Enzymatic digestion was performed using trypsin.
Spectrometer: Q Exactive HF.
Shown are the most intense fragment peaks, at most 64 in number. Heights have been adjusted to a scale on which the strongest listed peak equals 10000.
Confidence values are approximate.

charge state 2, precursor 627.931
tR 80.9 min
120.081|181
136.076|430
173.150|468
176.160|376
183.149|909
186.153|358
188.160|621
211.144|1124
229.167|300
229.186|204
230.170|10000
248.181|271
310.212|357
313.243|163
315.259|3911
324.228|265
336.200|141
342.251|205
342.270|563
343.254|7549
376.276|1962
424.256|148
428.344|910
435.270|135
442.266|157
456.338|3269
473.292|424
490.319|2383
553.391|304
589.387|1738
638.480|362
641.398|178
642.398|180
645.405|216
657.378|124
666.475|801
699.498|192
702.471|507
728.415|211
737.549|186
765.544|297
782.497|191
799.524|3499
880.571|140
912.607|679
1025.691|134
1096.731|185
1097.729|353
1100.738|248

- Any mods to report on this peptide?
  Yes. Reportable: a TMT 6/10/11-plex tag on the N-terminus and a TMT 6/10/11-plex tag on K7.

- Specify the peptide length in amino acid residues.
  Residues: 7.

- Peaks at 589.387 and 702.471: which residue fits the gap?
  The difference is 113.084, which corresponds to leucine or isoleucine (L/I), residue mass 113.084.

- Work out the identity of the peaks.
  y1 +K(+229.16)	376.276
y2 +N	490.319
y3 +V	589.387
y4 +L	702.471
y5 +P	799.524
y6 +L	912.607
b1 +(+229.16)-L	343.254
b2 +L	456.338
b3 +P	553.391
b4 +L	666.475
b5 +V	765.544
y2-17	473.292
y5-17	782.497
a1	315.259
a2	428.344
a4	638.480
a5	737.549
int. LP-28	183.149
int. LP	211.144
int. PLV	310.212
int. LPL	324.228
int. PLVN	424.256
tag ion	230.170

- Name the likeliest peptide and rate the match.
  (+229.16)-LLPLVNK(+229.16)
Posterior probability: 99%
Alternative assignments: none

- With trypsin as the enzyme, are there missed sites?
  No missed cleavages.

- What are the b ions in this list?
  b1, b2, b3, b4 and b5.

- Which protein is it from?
  Ester hydrolase C11orf54 homolog (Q91V76), residues 68 to 74 (other genes whose proteins hold it: 2).

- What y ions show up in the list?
  y1, y2, y3, y4, y5 and y6.